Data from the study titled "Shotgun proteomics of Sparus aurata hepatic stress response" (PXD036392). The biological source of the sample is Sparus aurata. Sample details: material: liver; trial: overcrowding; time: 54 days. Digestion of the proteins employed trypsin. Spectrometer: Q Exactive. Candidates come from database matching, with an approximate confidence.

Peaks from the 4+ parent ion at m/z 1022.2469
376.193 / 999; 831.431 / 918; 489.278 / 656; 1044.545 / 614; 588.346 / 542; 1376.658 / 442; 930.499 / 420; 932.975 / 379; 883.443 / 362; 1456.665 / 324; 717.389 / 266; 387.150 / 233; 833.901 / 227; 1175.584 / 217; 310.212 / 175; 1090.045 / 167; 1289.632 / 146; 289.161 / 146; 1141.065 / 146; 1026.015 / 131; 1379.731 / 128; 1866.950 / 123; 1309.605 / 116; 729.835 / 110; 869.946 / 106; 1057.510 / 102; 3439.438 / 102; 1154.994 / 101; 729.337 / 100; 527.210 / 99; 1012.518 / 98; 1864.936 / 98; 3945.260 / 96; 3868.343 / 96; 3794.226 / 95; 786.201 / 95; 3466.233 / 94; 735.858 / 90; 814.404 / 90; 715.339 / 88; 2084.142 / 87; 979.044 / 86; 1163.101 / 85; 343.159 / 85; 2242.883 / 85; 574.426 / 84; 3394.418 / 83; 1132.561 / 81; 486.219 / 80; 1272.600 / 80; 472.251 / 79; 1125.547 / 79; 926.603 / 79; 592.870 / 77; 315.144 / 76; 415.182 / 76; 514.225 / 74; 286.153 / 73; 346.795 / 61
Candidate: AADEVSAGKLDDHFPLVVWQTGSGTQSNMNVNEVISNR
P(correct): 99%
Close rivals: none found
Precursor error: +0.9 ppm
Explained intensity: 75%
Cleavages seen: 21 of 37
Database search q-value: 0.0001
Taxon: Sparus aurata
Neutral mass: 4084.958 Da
Order taken from the database: A1-E4, S6-D11, D12-H13, P15-L16, T21-Q26, N37-R38
Ions assigned: y3 = 376.193, y7 = 831.431, y4 = 489.278, y9 = 1044.545, y5 = 588.346, y12 = 1376.658, y8 = 930.499, b18^2+ = 932.975, b17^2+ = 883.443, b14 = 1456.665, y6 = 717.389, b4 = 387.150, b16^2+ = 833.901, y10 = 1175.584, PLV internal = 310.212, b20^2+ = 1090.045, y11 = 1289.632, y2 = 289.161, b19^2+ = 1026.015, b13 = 1309.605, b11 = 1057.510, b18 = 1864.936, y7-NH3 = 814.404, VNE internal = 343.159, b5 = 486.219, y11-NH3 = 1272.600, y4-NH3 = 472.251, WQ internal = 315.144, ADEV internal = 415.182, VW internal = 286.153